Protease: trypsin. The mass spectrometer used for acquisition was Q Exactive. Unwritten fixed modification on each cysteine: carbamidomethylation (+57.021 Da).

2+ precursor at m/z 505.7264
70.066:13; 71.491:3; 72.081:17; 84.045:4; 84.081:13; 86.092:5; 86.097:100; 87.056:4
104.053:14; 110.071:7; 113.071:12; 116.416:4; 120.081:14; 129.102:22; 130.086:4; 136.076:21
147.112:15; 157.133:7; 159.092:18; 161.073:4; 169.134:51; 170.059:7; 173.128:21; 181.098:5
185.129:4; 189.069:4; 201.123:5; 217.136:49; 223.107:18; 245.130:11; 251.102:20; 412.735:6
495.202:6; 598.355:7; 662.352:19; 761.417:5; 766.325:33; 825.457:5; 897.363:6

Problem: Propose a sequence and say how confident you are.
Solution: IMGVDCGMK
Estimated probability: 95%
Alternative assignments: none in contention

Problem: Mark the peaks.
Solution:
147.11	y1
495.20	y4
766.33	y7
897.36	y8
245.13	b2
129.10	y1-H2O
130.09	y1-NH3
217.14	a2
161.07	internal MG-CO
189.07	internal MG
72.08	Imm-V
84.08	Imm-K-NH3
86.10	Imm-L/I
104.05	Imm-M

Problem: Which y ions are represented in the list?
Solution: y1, y4, y7 and y8.

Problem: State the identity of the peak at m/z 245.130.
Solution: m/z 245.130: b2, the first 2 residues (IM), charge 1+.

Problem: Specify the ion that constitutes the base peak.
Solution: m/z 86.097, ion Imm-L/I, the immonium ion of leucine or isoleucine.